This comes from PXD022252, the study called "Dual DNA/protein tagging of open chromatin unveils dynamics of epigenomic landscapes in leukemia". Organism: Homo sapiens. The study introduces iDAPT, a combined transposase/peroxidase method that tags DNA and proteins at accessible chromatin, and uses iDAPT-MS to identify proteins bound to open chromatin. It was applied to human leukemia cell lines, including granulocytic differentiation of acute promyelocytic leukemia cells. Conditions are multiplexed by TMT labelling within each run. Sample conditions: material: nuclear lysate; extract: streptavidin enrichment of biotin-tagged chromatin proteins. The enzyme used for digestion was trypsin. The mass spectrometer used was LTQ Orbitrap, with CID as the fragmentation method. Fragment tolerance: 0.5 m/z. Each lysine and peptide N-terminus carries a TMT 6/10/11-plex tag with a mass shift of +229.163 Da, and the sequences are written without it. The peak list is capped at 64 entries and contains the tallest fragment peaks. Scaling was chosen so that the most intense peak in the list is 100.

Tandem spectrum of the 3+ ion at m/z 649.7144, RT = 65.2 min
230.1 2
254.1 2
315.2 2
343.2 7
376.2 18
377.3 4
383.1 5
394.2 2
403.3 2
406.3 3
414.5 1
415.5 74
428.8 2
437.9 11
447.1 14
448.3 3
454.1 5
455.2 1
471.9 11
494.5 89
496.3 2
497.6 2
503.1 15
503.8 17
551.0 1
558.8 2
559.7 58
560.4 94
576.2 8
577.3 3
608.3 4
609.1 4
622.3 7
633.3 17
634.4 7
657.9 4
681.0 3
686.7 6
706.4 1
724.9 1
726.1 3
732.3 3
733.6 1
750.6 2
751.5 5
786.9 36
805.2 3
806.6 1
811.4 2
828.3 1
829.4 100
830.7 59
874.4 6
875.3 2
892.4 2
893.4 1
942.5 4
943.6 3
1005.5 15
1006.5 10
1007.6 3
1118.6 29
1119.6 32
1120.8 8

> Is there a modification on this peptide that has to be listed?
Nope.

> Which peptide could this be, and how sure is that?
1) NFGGTVSIIPVGEAK (confidence 99%)

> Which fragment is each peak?
y6+ 829.4 | b8-H2O++ 494.5 | y6++ 415.5 | b9++ 559.7 | b14++ 786.9 | b9+ 1118.6 | y1+ 376.2 | y4+ 633.3 | b8++ 503.1 | b8+ 1005.5 | y2+ or b7++ 447.1 | b7-H2O++ 437.9 | y7++ 471.9 | b8+ iso1 1006.5 | y3+ 576.2 | y4+ iso1 634.4 | b7-H2O+ 874.4 | y7+ 942.5 | y1+ iso1 377.3 | b11++ 657.9 | b10++ 608.3 | y7+ iso1 943.6 | y5+ 732.3 | b6+ 805.2 | b7+ 892.4 | b7-H2O+ iso1 875.3 | y6-H2O+ 811.4 | b7+ iso1 893.4

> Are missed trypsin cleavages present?
Missed cleavages: none.

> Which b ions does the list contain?
b6, b7, b8, b9, b10, b11 and b14.